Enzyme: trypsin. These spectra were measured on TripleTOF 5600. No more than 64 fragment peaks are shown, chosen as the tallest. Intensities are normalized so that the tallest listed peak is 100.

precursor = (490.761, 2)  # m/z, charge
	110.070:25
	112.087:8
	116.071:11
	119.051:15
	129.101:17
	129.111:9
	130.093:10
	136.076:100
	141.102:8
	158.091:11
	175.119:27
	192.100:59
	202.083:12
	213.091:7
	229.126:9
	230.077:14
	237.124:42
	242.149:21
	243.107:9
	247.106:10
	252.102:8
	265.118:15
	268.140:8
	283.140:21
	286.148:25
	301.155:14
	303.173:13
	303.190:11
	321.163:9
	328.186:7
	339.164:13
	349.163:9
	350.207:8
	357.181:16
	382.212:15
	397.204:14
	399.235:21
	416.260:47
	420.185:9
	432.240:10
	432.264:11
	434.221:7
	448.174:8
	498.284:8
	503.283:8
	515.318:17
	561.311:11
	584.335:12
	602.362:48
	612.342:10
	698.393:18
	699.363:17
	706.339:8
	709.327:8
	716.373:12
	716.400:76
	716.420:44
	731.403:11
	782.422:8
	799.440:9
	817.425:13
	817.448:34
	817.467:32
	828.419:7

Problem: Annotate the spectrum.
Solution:
mz,ion
175.119,y1 +R
303.173,y2 +Q
416.260,y3 +L
602.362,y5 +SV
716.400,y6 +N
817.448,y7 +T
265.118,b2 +YT
158.091,y1-NH3
286.148,y2-NH3
399.235,y3-NH3
698.393,y6-H2O
799.440,y7-H2O
247.106,b2-H2O
448.174,b4-H2O
237.124,a2
202.083,NS internal
242.149,LQ internal
112.087,imm. R-NH3
136.076,imm. Y

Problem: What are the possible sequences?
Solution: YTNSVLQR
Reliability: 0.99

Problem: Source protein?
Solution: Synemin (Synm, Q70IV5), residues 344 to 351.

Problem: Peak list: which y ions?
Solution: y1, y2, y3, y5, y6 and y7.